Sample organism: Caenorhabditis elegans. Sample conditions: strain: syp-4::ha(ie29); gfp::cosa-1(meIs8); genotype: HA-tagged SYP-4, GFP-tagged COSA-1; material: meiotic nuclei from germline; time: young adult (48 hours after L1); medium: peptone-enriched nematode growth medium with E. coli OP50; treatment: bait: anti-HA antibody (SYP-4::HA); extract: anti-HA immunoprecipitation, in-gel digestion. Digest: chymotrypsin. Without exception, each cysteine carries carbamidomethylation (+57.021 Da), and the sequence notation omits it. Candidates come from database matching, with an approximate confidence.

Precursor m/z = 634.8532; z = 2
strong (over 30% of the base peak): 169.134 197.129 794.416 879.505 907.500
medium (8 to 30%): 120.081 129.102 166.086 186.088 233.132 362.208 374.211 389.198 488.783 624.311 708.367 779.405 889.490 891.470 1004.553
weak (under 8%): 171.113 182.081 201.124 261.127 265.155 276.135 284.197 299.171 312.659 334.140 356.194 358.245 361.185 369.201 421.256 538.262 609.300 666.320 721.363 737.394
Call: KAGTEHLGLPVF, probability 0.99
Modified residues: none
Calculated mass: 1267.6925 Da
Precursor error: -0.5 ppm
Backbone bonds with an ion: 6 of 11
Organism: Caenorhabditis elegans
Precursor neutral mass: 1267.692 Da
What each peak is: 120.081 -> immonium F, 166.086 -> y_1, 169.134 -> internal PV-CO, 171.113 -> internal LG, 197.129 -> internal PV, 265.155 -> y_2, 284.197 -> internal LGL, 312.659 -> b_6++, 362.208 -> y_3, 369.201 -> b_7++, 389.198 -> b_8-NH3++, 421.256 -> internal HLGL, 624.311 -> b_6, 737.394 -> b_7, 794.416 -> b_8, 879.505 -> a_9, 889.490 -> b_9-H2O, 907.500 -> b_9, 1004.553 -> b_10